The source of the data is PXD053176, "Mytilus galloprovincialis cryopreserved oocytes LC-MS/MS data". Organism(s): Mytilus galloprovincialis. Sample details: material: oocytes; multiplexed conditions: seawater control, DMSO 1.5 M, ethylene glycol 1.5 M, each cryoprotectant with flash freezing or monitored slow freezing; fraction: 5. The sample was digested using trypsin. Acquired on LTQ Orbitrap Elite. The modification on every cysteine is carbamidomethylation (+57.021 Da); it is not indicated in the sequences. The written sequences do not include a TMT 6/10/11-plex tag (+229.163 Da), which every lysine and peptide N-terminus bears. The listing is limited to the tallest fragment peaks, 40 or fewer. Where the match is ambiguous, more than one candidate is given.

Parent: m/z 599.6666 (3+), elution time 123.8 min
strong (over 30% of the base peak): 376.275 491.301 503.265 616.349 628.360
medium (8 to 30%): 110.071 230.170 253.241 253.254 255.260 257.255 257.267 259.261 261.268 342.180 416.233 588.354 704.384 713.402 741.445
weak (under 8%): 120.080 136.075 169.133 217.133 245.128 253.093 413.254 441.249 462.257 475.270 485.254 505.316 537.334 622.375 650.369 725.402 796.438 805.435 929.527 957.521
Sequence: MTLETPVAGYEK
How sure: good
Formula: C75[13C]8H135N15[15N]2O24S; Theoretical neutral mass: 1795.9796 Da; Matched intensity: 17%; Backbone bonds with an ion: 7 of 11; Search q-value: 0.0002; Precursor neutral mass: 1795.978 Da; Order not shown by the fragments: M1-T2, L3-E4, P6-V7, G9-Y10
Matched peaks: 376.28 (y1); 505.32 (y2); 725.40 (y4); 796.44 (y5); 462.26 (b2); 704.38 (b4); 805.44 (b5); 650.37 (y3-H2O); 136.08 (imm. Y); 230.17 (whole tag)
Probable co-eluting peptide: ADSLPPFVLHDK/3 at m/z 599.68, with 416.23 (b2); 491.30 (y2); 503.27 (b3); 616.35 (b4); 628.36 (y3); 713.40 (b5); 741.45 (y4); 957.52 (b7)